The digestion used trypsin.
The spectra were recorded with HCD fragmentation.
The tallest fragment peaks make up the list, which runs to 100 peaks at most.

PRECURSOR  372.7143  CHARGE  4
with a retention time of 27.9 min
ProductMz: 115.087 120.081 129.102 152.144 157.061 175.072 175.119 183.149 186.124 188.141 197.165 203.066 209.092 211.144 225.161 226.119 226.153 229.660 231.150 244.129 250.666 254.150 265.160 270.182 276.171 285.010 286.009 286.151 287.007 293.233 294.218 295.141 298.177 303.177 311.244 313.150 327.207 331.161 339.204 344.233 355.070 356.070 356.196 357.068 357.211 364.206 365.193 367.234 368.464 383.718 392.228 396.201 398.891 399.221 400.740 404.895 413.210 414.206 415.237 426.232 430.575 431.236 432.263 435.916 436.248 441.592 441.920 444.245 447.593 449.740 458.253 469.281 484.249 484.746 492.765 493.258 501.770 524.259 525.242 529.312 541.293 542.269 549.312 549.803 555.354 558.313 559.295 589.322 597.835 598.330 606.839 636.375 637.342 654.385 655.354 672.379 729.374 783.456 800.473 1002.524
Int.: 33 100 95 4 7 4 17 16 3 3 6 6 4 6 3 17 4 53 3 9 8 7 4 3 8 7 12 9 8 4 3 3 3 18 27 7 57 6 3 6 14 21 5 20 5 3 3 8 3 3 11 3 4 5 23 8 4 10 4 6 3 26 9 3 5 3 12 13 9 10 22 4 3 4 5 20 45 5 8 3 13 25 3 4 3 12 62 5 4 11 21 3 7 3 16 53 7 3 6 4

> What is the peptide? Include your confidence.
FKPLSDKIQQQR (0.99)

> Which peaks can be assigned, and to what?
120.08 F immonium; 175.07 int. SD-CO; 175.12 y1; 183.15 int. PL-CO; 203.07 int. SD; 211.14 int. PL; 226.15 int. KP; 244.13 int. DK; 276.17 b2; 286.15 y2-NH3; 298.18 int. PLS; 303.18 y2; 313.15 int. SDK-H2O; 331.16 int. SDK; 356.20 b3-NH3; 357.21 int. DKI; 392.23 y6-NH3²⁺; 400.74 y6²⁺; 404.90 y10³⁺; 414.21 y3-NH3; 431.24 y3; 444.25 int. LSDK; 447.59 y11³⁺; 449.74 y7-NH3²⁺; 458.25 y7²⁺; 469.28 b4-NH3; 492.77 y8-H2O²⁺; 493.26 y8-NH3²⁺; 501.77 y8²⁺; 542.27 y4-NH3; 549.31 y9-H2O²⁺; 549.80 y9-NH3²⁺; 558.31 y9²⁺; 559.30 y4; 597.84 y10-H2O²⁺; 598.33 y10-NH3²⁺; 606.84 y10²⁺; 654.39 int. PLSDKI; 655.35 y5-NH3; 672.38 y5; 800.47 y6; 1002.52 y8

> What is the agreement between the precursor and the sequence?
The theoretical m/z is 372.7137, which gives an error of +1.7 ppm.

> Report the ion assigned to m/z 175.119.
The ion observed at m/z 175.119 is y1. It represents the last residue (R), charge 1+.